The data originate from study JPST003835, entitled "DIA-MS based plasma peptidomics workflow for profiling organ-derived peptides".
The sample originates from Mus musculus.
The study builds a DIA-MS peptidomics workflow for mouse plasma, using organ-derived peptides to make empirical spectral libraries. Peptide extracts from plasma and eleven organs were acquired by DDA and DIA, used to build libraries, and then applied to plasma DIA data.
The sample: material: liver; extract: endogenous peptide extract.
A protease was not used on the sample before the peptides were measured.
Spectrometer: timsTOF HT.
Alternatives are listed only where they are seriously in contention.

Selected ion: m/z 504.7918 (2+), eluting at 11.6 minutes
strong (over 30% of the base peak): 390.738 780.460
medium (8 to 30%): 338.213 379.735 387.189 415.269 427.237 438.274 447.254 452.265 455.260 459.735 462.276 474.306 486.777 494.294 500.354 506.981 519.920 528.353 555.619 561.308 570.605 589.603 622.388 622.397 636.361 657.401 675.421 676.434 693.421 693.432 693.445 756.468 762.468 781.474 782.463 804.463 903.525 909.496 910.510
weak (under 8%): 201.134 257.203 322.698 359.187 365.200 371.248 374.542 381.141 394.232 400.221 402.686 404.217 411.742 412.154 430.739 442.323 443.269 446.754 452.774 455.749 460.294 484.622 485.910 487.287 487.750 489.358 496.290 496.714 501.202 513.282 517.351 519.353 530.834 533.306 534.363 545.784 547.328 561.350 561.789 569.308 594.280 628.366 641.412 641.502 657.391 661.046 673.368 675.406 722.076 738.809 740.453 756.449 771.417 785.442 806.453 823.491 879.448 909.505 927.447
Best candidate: VESAKKIFS
Chance of being right: 0.99
Molecular formula: C46H77N11O14
Monoisotopic mass: 1007.5651 Da
Cleavages seen: 7 of 8
Protein: Glutathione S-transferase A3 (Gsta3, P30115)
Location: 213-221
Measured neutral mass: 1007.569 Da
Order not shown by the fragments: K6-I7
Fragment annotation: 338.21 (y6-H2O 2+); 387.19 (b4); 390.74 (y7 2+); 415.27 (internal-SAKK); 443.27 (b8-H2O 2+); 452.27 (b8 2+); 455.26 (y8 2+); 494.29 (y4); 517.35 (internal-KKIF); 622.39 (y5); 675.42 (y6-H2O); 693.43 (y6); 756.47 (b7); 780.46 (y7); 903.53 (b8); 909.51 (y8)